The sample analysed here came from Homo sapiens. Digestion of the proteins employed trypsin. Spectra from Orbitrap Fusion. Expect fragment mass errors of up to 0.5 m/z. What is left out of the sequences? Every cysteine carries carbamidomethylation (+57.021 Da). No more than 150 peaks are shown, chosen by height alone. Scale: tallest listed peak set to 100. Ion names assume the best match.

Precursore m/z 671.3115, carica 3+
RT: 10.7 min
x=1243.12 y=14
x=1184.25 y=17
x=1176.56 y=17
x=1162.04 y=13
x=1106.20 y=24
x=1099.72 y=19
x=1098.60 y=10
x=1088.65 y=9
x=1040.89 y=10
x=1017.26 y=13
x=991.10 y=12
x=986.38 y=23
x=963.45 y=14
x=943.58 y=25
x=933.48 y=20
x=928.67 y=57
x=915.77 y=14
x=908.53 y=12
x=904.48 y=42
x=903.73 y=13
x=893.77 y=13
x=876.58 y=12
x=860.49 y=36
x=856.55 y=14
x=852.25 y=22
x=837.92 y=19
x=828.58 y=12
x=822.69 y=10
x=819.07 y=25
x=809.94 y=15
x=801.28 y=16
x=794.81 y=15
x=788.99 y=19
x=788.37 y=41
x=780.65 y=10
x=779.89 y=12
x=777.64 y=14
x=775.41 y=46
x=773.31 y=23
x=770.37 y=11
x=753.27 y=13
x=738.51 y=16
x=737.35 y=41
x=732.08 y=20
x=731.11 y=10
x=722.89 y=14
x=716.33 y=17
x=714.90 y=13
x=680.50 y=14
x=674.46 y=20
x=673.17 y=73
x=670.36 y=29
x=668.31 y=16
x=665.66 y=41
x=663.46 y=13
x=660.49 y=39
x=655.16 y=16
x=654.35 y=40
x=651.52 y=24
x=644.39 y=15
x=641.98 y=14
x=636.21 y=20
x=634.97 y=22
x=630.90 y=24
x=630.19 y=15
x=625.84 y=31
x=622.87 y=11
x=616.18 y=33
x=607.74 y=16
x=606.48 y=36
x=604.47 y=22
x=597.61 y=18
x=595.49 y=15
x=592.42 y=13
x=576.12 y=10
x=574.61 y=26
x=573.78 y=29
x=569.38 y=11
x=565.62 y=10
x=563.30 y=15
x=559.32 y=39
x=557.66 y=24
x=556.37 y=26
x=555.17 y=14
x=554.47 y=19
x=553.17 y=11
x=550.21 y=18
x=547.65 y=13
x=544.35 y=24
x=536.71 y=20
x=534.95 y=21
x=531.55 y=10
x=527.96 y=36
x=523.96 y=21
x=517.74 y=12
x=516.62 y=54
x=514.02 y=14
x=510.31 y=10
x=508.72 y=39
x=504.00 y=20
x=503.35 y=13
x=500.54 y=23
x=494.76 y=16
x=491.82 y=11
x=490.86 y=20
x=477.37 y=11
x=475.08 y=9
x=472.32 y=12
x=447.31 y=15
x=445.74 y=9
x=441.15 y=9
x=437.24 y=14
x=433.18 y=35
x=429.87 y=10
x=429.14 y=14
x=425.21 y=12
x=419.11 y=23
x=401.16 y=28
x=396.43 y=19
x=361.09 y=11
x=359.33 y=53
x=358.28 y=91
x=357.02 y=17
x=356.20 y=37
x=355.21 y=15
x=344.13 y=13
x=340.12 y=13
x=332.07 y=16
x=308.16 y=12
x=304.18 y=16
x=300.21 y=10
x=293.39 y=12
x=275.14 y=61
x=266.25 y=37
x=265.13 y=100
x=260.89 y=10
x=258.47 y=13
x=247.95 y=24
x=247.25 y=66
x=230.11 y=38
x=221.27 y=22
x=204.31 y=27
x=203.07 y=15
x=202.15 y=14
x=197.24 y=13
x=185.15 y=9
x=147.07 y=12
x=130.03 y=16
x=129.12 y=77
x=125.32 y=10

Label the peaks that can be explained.
y1 +K 147.07 | y2 +G 204.31 | y4 +PG 358.28 | y5 +N 472.32 | y6 +S 559.32 | y8 +DN 788.37 | y10 2+ +KD 516.62 | y14 2+ 732.08 | y17 2+ +GSL 860.49 | b4 437.24 | b5 +L 550.21 | b16 2+ 876.58 | y1-H2O 129.12 | b2-H2O 275.14 | b7-H2O 775.41 | a2 265.13 | p-H2O 3+ 665.66

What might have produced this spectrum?
EYGSLKDSTKDDNSNPGGK
Probability correct: 0.99

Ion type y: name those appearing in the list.
y1, y2, y4, y5, y6, y8, y10, y14 and y17.

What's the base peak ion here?
You are looking at a2 at m/z 265.13, which corresponds to the first 2 residues (EY), charge 1+, minus CO.

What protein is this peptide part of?
Secretogranin-3 (SCG3, Q8WXD2), residues 379 to 397.

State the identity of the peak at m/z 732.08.
m/z 732.08 represents y14 2+, namely the last 14 residues (KDSTKDDNSNPGGK), charge 2+.